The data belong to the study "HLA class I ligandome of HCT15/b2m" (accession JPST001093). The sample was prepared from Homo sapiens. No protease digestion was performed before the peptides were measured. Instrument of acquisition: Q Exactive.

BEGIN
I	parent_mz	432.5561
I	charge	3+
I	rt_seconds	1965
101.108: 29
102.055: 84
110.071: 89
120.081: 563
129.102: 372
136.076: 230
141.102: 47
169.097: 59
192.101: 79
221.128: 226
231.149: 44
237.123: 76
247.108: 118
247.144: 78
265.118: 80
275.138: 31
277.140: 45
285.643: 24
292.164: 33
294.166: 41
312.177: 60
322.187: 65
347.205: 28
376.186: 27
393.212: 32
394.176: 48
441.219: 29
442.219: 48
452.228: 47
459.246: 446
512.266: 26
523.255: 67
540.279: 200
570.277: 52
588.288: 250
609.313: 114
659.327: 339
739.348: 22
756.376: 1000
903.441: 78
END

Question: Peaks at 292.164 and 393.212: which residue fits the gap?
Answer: A residue mass of 101.048, that of threonine (T), matches the observed gap of 101.048.

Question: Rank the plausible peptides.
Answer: KYTFPAEHRF
Est. probability: 99%

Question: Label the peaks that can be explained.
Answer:
m/z 322.187: y2
m/z 459.246: y3
m/z 588.288: y4
m/z 659.327: y5
m/z 756.376: y6
m/z 903.441: y7
m/z 452.228: y7²⁺
m/z 292.164: b2
m/z 393.212: b3
m/z 540.279: b4
m/z 442.219: y3-NH3
m/z 570.277: y4-H2O
m/z 285.643: y4-H2O²⁺
m/z 739.348: y6-NH3
m/z 275.138: b2-NH3
m/z 376.186: b3-NH3
m/z 523.255: b4-NH3
m/z 101.108: a1
m/z 141.102: int. PA-CO
m/z 169.097: int. PA
m/z 237.123: int. YT-CO
m/z 247.108: int. YT-H2O
m/z 265.118: int. YT
m/z 294.166: int. HR
m/z 102.055: immonium E
m/z 110.071: immonium H
m/z 120.081: immonium F
m/z 136.076: immonium Y

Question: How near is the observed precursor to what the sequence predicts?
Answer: The error is +0.5 ppm, given a calculated m/z of 432.5559.